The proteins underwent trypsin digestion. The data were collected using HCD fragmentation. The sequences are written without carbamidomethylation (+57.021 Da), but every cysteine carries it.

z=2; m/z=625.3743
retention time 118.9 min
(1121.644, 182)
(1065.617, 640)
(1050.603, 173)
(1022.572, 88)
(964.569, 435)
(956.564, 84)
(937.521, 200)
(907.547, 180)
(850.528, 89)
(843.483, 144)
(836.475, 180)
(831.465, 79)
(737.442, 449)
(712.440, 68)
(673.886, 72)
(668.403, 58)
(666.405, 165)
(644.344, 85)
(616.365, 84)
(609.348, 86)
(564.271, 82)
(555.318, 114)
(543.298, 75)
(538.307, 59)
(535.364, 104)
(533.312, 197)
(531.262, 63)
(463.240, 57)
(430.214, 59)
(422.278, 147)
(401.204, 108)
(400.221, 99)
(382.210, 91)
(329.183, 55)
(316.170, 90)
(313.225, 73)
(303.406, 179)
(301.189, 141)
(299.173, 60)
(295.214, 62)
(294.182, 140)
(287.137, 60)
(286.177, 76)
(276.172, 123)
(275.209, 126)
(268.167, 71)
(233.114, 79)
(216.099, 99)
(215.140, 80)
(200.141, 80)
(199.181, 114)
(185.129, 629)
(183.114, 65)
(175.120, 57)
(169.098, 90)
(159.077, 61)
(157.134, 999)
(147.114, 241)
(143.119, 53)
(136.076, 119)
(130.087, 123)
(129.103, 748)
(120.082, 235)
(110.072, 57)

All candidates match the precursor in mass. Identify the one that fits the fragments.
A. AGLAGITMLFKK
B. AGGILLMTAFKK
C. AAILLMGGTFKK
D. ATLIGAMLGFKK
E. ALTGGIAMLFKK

E. b and y ion matches: 5 for A, 4 for B, 3 for C, 5 for D and 14 for E.

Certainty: 99%
Ion assignments: 120.08 (imm(F)), 129.10 (y1-18), 130.09 (y1-17), 147.11 (y1), 157.13 (a2), 159.08 (TG internal), 185.13 (b2), 215.14 (LT internal), 216.10 (TGG internal), 268.17 (b3-18), 275.21 (y2), 276.17 (FK internal), 286.18 (b3), 299.17 (GGIA internal), 316.17 (IAM internal), 329.18 (LTGG internal), 382.21 (b5-18), 400.22 (b5), 422.28 (y3), 463.24 (AMLF internal), 533.31 (y10^2), 535.36 (y4), 616.37 (precursor-18^2), 666.41 (y5), 737.44 (y6), 850.53 (y7), 907.55 (y8), 964.57 (y9), 1065.62 (y10)